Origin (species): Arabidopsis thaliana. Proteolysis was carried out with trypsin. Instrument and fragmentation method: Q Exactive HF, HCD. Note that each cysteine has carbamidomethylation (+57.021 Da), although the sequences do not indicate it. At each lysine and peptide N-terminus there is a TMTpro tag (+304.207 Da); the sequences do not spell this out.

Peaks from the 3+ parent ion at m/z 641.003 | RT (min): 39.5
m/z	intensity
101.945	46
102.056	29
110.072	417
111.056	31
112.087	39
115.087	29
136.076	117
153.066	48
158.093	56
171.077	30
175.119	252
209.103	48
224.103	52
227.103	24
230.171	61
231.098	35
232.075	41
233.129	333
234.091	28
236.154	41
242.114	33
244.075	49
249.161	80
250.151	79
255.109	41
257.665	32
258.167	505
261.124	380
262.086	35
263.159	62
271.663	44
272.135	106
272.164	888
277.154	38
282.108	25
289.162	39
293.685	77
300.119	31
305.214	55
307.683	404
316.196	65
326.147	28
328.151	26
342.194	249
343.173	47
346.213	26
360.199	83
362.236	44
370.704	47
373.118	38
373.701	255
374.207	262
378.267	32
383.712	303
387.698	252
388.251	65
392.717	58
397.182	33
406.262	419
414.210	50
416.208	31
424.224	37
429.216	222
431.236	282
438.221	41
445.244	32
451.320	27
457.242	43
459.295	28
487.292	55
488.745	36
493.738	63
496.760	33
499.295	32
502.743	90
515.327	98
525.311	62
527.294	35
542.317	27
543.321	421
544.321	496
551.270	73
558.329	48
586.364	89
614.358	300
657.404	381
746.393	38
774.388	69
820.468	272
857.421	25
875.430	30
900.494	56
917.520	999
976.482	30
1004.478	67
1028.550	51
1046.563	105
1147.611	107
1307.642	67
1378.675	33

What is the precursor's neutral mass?
First m/z − 1.00728, then × 3: 1919.987 Da.

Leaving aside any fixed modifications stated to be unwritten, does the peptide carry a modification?
No modifications to list.

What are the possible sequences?
1. THACTEPYIIAANR - 99%

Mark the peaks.
y1 175.119, y2 289.162, y3 360.199, y4 431.236, y5 544.321, y6 657.404, y7 820.468, y8 917.520, y9 1046.563, y10 1147.611, y11 1307.642, y12 1378.675, b1 406.262, b2 543.321, b2++ 272.164, b3 614.358, b3++ 307.683, b4 774.388, b4++ 387.698, b5 875.430, b5++ 438.221, b6 1004.478, b6++ 502.743, b7++ 551.270, y1-NH3 158.093, y2-NH3 272.135, y3-NH3 343.173, y4-NH3 414.210, y5-NH3 527.294, y8-NH3 900.494, y9-H2O 1028.550, b2-H2O 525.311, b2-H2O++ 263.159, b5-H2O 857.421, b5-H2O++ 429.216, b6-H2O++ 493.738, a1 378.267, a2 515.327, a3 586.364, a4 746.393, a6 976.482, internal HA 209.103, internal EP 227.103, internal TE 231.098, internal AC 232.075, internal PY-CO 233.129, internal CT-CO 234.091, internal CT-H2O 244.075, internal YI-CO 249.161, internal PY 261.124, internal CT 262.086, internal YI 277.154, internal TEP 328.151, internal PYI 374.207, internal PYII 487.292, internal PYIIA 558.329, Imm-E 102.056, Imm-H 110.072, Imm-R-NH3 112.087, Imm-Y 136.076, tag ion 305.214

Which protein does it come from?
Lipoxygenase 2, chloroplastic (LOX2, P38418), residues 558 to 571 (not unique: other genes encoding it, 4).

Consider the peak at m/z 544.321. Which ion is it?
That's y5 at m/z 544.321, in other words the last 5 residues (IAANR), charge 1+.

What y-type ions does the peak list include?
y1, y2, y3, y4, y5, y6, y7, y8, y9, y10, y11 and y12.

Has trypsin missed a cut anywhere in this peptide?
The peptide contains none.